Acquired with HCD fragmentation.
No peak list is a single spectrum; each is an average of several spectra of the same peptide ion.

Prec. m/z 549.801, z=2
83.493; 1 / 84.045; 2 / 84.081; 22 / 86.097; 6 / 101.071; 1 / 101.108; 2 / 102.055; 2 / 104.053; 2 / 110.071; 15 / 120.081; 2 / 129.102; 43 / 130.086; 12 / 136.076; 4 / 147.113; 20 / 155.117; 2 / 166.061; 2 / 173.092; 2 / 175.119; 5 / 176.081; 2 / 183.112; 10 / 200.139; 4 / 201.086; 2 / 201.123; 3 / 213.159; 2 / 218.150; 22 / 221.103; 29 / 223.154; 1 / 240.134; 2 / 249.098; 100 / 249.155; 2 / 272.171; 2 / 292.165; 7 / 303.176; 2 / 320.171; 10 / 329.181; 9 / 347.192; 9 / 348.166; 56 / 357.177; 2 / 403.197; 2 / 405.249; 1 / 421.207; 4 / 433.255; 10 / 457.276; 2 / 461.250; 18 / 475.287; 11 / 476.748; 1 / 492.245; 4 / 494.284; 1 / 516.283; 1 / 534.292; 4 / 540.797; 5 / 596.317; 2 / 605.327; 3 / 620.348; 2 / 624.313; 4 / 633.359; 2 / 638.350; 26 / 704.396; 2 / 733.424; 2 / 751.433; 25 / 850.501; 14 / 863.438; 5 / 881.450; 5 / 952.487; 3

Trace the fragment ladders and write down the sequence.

The neutral mass is 1097.587 Da for the 2+ precursor at m/z 549.801.

y-ion ladder, read starting at the C-terminus, from H2O plus a proton (19.018):
y1 147.113: +128.095 = K
y2 218.150: +71.037 = A
y3 347.192: +129.042 = E
y4 475.287: +128.095 = K
y5 638.350: +163.063 = Y
y6 751.433: +113.083 = L/I
y7 850.501: +99.068 = V
What is left from the last y ion to MH+: 248.09 = maybe M(+15.99) + T; order not shown

Start at 1.007 (a proton) and follow the b series from the N-terminus:
b2 249.098: +248.091 = maybe M(+15.99) + T; order not shown
b3 348.166: +99.068 = V
b4 461.250: +113.084 = L/I
b5 624.313: +163.063 = Y
b7 881.450: +257.137 = maybe E + K, or R + T; order not shown
b8 952.487: +71.037 = A
Last b ion to whole peptide (MH+, less water): 128.10 = K

Partial sequence: <248.091>VLYKEAK. Read L as L or I.

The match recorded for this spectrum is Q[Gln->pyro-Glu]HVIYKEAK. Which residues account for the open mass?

248.091 Da is Q[Gln->pyro-Glu]H, whose residues add up to 248.091.
Its calculated mass is 1097.587 Da, and the precursor gives 1097.587.

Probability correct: 99%
Peak labels: b2 at 249.098, b3 at 348.166, y1-H2O at 129.102, a2 at 221.103, y5 at 638.350, y6 at 751.433, y2 at 218.150, imm. K-NH3 at 84.081, y1 at 147.113, b4 at 461.250, imm. H at 110.071, y7 at 850.501, y1-NH3 at 130.086, y4 at 475.287, a4 at 433.255, a3 at 320.171, y3-H2O at 329.181, y3 at 347.192, internal-YK at 292.165, imm. L/I at 86.097, b7 at 881.450, precursor-H2O²⁺ at 540.797, b7-H2O at 863.438, internal-IYKE at 534.292, imm. Y at 136.076, b5 at 624.313, y2-H2O at 200.139, internal-YKE at 421.207, internal-YKEA at 492.245, y2-NH3 at 201.123, b8 at 952.487, imm. E at 102.055, y4-H2O at 457.276, a1 at 84.045, imm. K at 101.108, a5 at 596.317, internal-EA at 201.086, y6-H2O at 733.424, internal-YKE-H2O at 403.197, internal-VI at 213.159, internal-EA-CO at 173.092, internal-IYK at 405.249, b8²⁺ at 476.748, y8²⁺ at 494.284